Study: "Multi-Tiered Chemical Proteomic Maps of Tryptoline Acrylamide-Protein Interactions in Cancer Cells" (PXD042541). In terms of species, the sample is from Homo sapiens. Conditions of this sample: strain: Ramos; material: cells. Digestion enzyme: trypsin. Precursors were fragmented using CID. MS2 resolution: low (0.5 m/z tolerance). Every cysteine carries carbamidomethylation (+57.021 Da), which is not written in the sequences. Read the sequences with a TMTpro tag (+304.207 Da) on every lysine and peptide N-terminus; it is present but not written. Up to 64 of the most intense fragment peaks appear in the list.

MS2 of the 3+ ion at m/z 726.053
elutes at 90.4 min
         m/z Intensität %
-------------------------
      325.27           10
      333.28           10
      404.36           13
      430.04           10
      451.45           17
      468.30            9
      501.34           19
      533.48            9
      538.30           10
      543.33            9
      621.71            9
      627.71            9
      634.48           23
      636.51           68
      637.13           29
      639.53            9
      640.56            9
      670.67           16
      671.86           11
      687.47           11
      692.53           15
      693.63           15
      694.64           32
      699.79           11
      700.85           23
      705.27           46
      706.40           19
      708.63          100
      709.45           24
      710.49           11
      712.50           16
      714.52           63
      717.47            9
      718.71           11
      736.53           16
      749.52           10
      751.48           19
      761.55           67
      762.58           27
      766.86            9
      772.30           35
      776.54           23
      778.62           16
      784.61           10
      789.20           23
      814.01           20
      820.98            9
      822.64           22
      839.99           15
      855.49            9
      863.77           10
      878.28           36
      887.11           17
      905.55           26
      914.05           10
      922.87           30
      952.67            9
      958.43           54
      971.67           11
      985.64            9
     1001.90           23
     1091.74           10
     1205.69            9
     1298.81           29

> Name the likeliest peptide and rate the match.
GTLGQPLNWEAATEAASR (very high, 99%)

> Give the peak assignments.
333.28 → y3
404.36 → y4
533.48 → y5
634.48 → y6
636.51 → b9++
687.47 → y7-H2O
700.85 → b10++
705.27 → y7
706.40 → y7 isotope
708.63 → y13++
736.53 → b11++
761.55 → b5
762.58 → b5 isotope
772.30 → b12++ or y14++
776.54 → y8
822.64 → b13++
878.28 → b14-H2O++
887.11 → b14++
905.55 → y9
922.87 → b15++
958.43 → b16++
971.67 → b7
1001.90 → b17++
1091.74 → y10
1205.69 → y11

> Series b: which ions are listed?
b5, b7, b9, b10, b11, b13, b14, b15, b16 and b17.

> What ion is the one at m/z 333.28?
m/z 333.28, ion y3, the last 3 residues (ASR), charge 1+.

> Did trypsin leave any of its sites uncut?
The peptide contains none.

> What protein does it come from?
NAD-dependent protein deacetylase sirtuin-7 (SIRT7, Q9NRC8), residues 243 to 260.